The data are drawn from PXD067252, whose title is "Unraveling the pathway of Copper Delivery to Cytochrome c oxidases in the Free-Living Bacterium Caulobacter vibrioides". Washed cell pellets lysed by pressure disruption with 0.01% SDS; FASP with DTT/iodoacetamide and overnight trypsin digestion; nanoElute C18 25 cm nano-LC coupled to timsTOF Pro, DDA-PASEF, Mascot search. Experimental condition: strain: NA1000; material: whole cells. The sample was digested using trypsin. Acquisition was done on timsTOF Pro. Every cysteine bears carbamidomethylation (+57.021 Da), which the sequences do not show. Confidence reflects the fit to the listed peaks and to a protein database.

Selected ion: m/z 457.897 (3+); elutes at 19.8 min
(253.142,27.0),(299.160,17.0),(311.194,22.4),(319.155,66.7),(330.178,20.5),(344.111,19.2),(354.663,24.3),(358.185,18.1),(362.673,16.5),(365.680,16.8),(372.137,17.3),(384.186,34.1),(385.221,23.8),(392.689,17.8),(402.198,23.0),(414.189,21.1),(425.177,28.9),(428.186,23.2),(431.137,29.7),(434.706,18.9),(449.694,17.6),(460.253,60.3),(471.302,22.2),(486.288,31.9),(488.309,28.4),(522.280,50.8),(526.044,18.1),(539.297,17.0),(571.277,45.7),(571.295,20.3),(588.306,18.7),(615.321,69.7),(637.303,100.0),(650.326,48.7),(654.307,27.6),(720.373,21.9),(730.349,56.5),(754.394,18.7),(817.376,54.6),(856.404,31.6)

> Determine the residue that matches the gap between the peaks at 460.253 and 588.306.
Between the peaks lies a gap of 128.053, matching glutamine (Q), for which the residue mass is 128.059.

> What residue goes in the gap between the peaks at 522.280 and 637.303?
The step is 115.023; aspartate (D) has residue mass 115.027 and matches it.

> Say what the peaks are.
319.155 = b5++ | 385.221 = b3 | 392.689 = b6++ | 460.253 = y4 | 522.280 = b4 | 571.277 = y5-NH3 | 588.306 = y5 | 637.303 = b5

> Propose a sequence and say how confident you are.
1) RIDHDFQGVER, probability 99%

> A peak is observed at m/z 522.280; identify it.
The identity of the m/z 522.280 peak is b4: the first 4 residues (RIDH), charge 1+.

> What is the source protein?
Single domain receiver protein CleB (cleB, A0A0H3C7W7), residues 149 to 159.

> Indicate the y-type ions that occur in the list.
y4 and y5.

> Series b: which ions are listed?
b3, b4, b5 and b6.